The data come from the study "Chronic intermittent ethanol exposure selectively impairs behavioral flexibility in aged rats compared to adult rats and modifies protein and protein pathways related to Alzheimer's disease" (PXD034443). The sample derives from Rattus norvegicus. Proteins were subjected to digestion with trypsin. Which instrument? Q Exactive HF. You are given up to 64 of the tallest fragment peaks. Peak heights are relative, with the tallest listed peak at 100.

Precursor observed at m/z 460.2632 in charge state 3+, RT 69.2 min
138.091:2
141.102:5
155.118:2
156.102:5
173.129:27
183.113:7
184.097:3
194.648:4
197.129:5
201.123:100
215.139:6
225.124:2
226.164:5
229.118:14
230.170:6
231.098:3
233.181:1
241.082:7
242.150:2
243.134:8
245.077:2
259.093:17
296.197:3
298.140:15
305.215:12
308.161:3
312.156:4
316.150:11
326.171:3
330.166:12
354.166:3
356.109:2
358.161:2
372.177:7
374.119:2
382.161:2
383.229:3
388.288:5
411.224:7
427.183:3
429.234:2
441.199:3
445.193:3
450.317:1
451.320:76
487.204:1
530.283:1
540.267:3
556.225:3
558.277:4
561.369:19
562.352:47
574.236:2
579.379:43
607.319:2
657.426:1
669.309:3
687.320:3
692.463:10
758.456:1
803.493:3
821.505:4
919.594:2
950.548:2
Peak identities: y1+ at 451.32, y1++ at 226.16, y2+ at 579.38, y3+ at 692.46, y4+ at 821.51, y5+ at 950.55, b2+ at 229.12, b3+ at 316.15, b4+ at 429.23, b5+ at 558.28, b6+ at 687.32, y2-H2O+ at 561.37, y2-NH3+ at 562.35, y4-H2O+ at 803.49, b3-H2O+ at 298.14, b4-H2O+ at 411.22, b5-H2O+ at 540.27, b6-H2O+ at 669.31, a2+ at 201.12, a5+ at 530.28, internal LE-CO at 215.14, internal LE-H2O at 225.12, internal EE-CO at 231.10, internal EE-H2O at 241.08, internal IQ at 242.15, internal LE at 243.13, internal EE at 259.09, internal SLE-H2O at 312.16, internal SLE at 330.17, internal LEE-H2O at 354.17, internal LEE at 372.18, cleaved tag at 305.22
Candidate peptides: {"DLSLEEIQK(tmtpro)": "99%"}
Modified residues: a TMTpro tag on K9 | Molecular formula: C54[13C]7H104N12[15N]2O21 | Calculated mass: 1377.7676 Da | Bond coverage: 7 of 8 | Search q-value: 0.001 | Stretches of unproven order: D1-L2